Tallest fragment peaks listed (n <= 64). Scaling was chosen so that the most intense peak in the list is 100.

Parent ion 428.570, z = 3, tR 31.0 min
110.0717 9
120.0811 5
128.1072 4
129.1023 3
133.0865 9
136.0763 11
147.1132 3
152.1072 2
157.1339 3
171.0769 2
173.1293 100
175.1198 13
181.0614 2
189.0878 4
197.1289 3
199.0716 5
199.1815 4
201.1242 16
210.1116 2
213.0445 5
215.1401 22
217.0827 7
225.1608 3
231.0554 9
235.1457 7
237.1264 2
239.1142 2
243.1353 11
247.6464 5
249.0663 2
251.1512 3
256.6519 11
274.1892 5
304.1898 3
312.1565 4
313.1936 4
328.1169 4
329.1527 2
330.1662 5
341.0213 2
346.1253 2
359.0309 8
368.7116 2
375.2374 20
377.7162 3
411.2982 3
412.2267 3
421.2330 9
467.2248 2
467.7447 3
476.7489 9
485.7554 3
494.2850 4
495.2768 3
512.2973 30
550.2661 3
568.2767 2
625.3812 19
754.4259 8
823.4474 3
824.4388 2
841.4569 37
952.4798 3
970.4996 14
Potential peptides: {"SLLESELHTVR": 0.99}
Modifications: none
Formula: C55H94N16O19
Share of listed intensity explained: 78%
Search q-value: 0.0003
Fragment matches:
110.0717 9 Imm-H
120.0811 5 unassigned
128.1072 4 unassigned
129.1023 3 unassigned
133.0865 9 unassigned
136.0763 11 unassigned
147.1132 3 unassigned
152.1072 2 unassigned
157.1339 3 unassigned
171.0769 2 unassigned
173.1293 100 a2
175.1198 13 y1
181.0614 2 unassigned
189.0878 4 int. ES-CO
197.1289 3 unassigned
199.0716 5 int. ES-H2O
199.1815 4 unassigned
201.1242 16 b2
210.1116 2 unassigned
213.0445 5 unassigned
215.1401 22 int. LE-CO
217.0827 7 int. ES
225.1608 3 unassigned
231.0554 9 unassigned
235.1457 7 unassigned
237.1264 2 unassigned
239.1142 2 int. HT
243.1353 11 int. LE
247.6464 5 y4-H2O 2+
249.0663 2 unassigned
251.1512 3 int. LH
256.6519 11 y4 2+
274.1892 5 y2
304.1898 3 y5-H2O 2+
312.1565 4 int. LES-H2O
313.1936 4 y5 2+
328.1169 4 int. ESE-H2O
329.1527 2 unassigned
330.1662 5 int. LES
341.0213 2 unassigned
346.1253 2 int. ESE
359.0309 8 unassigned
368.7116 2 y6-H2O 2+
375.2374 20 y3
377.7162 3 y6 2+
411.2982 3 unassigned
412.2267 3 y7-H2O 2+
421.2330 9 y7 2+
467.2248 2 int. SELH
467.7447 3 unassigned
476.7489 9 y8-H2O 2+
485.7554 3 y8 2+
494.2850 4 y4-H2O
495.2768 3 unassigned
512.2973 30 y4
550.2661 3 unassigned
568.2767 2 unassigned
625.3812 19 y5
754.4259 8 y6
823.4474 3 y7-H2O
824.4388 2 unassigned
841.4569 37 y7
952.4798 3 unassigned
970.4996 14 y8

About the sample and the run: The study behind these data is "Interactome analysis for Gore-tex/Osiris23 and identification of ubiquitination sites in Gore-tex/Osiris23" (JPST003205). Species: Drosophila melanogaster. Recorded for this sample: strain: Schneider 2 (S2) cells; material: cultured cells; medium: Sf-900II serum-free medium. The digestion used trypsin.